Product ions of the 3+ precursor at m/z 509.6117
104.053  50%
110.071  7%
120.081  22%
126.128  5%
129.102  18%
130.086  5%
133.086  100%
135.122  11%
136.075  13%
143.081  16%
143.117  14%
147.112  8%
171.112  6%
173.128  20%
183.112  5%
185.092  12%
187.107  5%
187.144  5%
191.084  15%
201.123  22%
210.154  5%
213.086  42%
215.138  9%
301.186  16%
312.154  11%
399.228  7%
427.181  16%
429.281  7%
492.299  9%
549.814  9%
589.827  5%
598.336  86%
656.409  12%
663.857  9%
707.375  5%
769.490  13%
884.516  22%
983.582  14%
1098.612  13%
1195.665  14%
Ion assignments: no ion series assigned
Putative IDs: unidentified
Neutral mass: 1525.813 Da

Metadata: Source organism: Homo sapiens. Proteolytic enzyme: trypsin. MS2 fragmentation method: HCD.